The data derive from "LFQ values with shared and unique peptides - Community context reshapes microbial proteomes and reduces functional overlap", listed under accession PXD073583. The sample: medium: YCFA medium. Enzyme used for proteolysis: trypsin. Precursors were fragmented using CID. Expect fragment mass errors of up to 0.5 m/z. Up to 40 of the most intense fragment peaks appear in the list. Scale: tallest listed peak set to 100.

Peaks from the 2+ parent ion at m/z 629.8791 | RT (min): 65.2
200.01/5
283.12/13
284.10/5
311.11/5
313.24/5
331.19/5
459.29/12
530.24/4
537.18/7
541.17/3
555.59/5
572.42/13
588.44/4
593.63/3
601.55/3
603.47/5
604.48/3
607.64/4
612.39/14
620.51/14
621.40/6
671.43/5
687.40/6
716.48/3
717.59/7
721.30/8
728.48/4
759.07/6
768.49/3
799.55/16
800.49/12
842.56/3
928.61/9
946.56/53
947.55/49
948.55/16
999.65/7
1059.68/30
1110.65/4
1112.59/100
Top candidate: AQIFQVIQAIK
Chance of being right: 99%
Calculated monoisotopic mass: 1257.7445 Da
Cleavages seen: 9 of 10
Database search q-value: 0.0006
Measured neutral mass: 1257.744 Da
Peak assignments:
m/z 200.01: b2
m/z 331.19: y3
m/z 459.29: y4
m/z 572.42: y5
m/z 588.44: b5
m/z 671.43: y6
m/z 687.40: b6
m/z 799.55: y7
m/z 800.49: b7
m/z 928.61: b8
m/z 946.56: y8
m/z 999.65: b9
m/z 1059.68: y9
m/z 1112.59: b10